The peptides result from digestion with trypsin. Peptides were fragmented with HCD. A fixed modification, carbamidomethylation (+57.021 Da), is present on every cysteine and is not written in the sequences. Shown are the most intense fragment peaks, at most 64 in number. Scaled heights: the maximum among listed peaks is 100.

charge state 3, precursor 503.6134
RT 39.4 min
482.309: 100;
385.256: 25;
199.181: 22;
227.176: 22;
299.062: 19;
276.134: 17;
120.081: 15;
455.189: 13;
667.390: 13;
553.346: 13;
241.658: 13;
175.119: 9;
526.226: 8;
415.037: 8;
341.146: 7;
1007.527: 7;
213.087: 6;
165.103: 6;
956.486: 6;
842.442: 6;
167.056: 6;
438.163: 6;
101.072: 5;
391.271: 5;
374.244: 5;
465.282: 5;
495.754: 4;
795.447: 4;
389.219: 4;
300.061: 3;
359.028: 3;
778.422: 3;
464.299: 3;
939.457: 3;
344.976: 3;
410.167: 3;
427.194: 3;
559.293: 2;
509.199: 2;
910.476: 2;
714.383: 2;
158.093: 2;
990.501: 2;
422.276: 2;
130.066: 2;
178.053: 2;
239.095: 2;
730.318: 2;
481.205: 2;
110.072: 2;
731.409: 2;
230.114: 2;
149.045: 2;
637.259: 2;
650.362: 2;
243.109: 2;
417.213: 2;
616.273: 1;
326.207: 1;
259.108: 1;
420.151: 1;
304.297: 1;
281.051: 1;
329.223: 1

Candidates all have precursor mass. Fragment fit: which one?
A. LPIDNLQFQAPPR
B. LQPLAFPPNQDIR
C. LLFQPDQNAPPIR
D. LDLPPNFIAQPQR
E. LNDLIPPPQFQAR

Answer: C

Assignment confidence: 99%
Peaks accounted for: 101.072 (imm(Q)); 120.081 (imm(F)); 158.093 (y1-NH3); 175.119 (y1); 199.181 (a2); 213.087 (int(PD)); 227.176 (b2); 241.658 (y4^2); 243.109 (int(QN)); 276.134 (int(FQ)); 341.146 (int(QPD)); 374.244 (b3); 385.256 (y3); 389.219 (int(LFQ)); 455.189 (int(PDQN)); 464.299 (y4-H2O); 465.282 (y4-NH3); 482.309 (y4); 495.754 (y9-NH3^2); 526.226 (int(PDQNA)); 553.346 (y5); 559.293 (y10-H2O^2); 650.362 (y6-NH3); 667.390 (y6); 714.383 (b6); 778.422 (y7-NH3); 795.447 (y7); 842.442 (b7); 910.476 (y8); 939.457 (b8-NH3); 956.486 (b8); 990.501 (y9-NH3); 1007.527 (y9)